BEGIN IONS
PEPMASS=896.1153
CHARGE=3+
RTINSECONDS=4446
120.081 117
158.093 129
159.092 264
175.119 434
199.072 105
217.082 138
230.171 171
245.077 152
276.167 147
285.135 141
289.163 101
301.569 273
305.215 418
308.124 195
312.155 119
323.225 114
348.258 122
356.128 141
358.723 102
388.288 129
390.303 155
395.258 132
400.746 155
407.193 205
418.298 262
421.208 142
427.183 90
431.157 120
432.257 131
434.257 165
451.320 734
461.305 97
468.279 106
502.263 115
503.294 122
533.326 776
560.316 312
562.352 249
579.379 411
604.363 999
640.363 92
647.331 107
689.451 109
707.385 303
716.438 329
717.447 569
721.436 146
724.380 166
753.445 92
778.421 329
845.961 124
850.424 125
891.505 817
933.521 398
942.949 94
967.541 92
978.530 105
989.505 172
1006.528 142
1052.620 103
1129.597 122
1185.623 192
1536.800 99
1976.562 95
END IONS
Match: [TMTpro]-LDAITDEENDM[Oxidation]LDLAFGLTNR
Posterior probability: 99%
Molecular formula: C108[13C]7H185N27[15N]2O42S; Precursor error: +4.2 ppm; Share of listed intensity explained: 51%; Cleavages seen: 13 of 20; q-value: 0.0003; Taxon: Rattus norvegicus
Fragment ions: 120.081 immonium F, 158.093 y1-NH3+, 175.119 y1+, 199.072 internal TD-H2O, 217.082 internal TD, 245.077 internal DE, 289.163 y2+, 305.215 cleaved tag, 390.303 a1+, 418.298 b1+, 503.294 y4+, 533.326 b2+, 560.316 y5+, 604.363 b3+, 689.451 a4+, 707.385 y6+, 717.447 b4+, 778.421 y7+, 891.505 y8+, 933.521 b6+, 989.505 y9-NH3+, 1006.528 y9+

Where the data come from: Origin (species): Rattus norvegicus. Conditions of this sample: material: whole brain. The proteins had been digested by trypsin. Acquired on Orbitrap Fusion with HCD.